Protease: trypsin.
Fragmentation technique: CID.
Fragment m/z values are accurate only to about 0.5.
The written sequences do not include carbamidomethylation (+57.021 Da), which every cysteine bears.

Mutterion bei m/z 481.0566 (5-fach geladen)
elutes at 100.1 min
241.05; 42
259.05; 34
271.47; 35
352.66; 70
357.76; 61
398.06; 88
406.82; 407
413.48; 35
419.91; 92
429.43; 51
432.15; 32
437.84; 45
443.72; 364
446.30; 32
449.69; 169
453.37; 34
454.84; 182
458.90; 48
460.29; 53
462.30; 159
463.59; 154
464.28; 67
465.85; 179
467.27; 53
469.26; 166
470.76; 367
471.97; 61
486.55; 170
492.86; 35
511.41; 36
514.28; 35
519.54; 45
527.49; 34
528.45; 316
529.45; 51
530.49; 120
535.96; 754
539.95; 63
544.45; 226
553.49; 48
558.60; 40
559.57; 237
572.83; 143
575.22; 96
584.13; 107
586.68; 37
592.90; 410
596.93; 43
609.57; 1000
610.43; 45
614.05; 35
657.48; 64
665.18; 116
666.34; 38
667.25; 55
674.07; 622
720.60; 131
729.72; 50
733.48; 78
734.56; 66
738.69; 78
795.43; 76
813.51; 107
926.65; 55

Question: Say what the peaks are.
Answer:
528.45  y4
657.48  y5 +E
486.55  y8^2+ +NSL
535.96  y9^2+ +V
609.57  y10^2+ +F
406.82  y10^3+
674.07  y11^2+ +E
449.69  y11^3+
738.69  y12^2+ +E
530.49  y13^3+ +L
559.57  y14^3+ +S
462.30  b4
813.51  b7 +TYS
926.65  b8 +L
592.90  b10^2+ +EE
511.41  y4-17
665.18  y11-18^2+
584.13  b10-18^2+
529.45  y4 M+1

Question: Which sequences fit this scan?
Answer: NIHPTYSLEEFVNSLEKPRK (secure)

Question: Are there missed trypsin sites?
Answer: After R19; 1 in total.